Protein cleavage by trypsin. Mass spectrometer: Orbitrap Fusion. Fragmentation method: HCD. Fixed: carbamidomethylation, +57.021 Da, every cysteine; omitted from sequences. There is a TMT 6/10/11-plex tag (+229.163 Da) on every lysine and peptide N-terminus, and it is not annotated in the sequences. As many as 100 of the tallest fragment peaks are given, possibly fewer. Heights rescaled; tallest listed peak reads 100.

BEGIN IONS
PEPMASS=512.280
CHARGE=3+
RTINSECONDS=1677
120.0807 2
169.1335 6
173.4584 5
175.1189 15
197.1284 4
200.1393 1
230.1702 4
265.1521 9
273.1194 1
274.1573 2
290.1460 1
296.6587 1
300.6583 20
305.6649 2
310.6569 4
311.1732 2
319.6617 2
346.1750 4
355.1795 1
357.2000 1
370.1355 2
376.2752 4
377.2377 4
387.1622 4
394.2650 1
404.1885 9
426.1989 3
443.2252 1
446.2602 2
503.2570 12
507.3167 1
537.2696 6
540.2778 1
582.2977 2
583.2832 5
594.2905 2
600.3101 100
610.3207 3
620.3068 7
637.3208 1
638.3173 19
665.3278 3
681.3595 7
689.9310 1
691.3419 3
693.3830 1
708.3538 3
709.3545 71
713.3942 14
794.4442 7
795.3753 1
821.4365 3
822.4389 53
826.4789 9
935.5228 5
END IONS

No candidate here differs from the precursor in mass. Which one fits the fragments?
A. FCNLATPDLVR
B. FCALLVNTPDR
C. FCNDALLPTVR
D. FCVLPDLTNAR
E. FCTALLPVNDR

Candidate E. b and y ions matched: 3 for A, 4 for B, 3 for C, 3 for D and 15 for E.

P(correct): 99%
Marked peaks: {"y1": 175.1189, "y2": 290.1460, "y3": 404.1885, "y4": 503.2570, "y5": 600.3101, "y5 2+": 300.6583, "y6": 713.3942, "y6 2+": 357.2000, "y7": 826.4789, "b1": 377.2377, "b2": 537.2696, "b3": 638.3173, "b4": 709.3545, "b5": 822.4389, "b6": 935.5228, "y2-NH3": 273.1194, "y3-NH3": 387.1622, "y5-H2O": 582.2977, "y5-NH3": 583.2832, "b3-H2O": 620.3068, "b4-H2O": 691.3419, "a3": 610.3207, "a4": 681.3595, "a5": 794.4442, "internal PV-CO": 169.1335, "internal PV": 197.1284, "internal PVN": 311.1732, "internal PVND": 426.1989, "immonium F": 120.0807, "cleaved tag": 230.1702}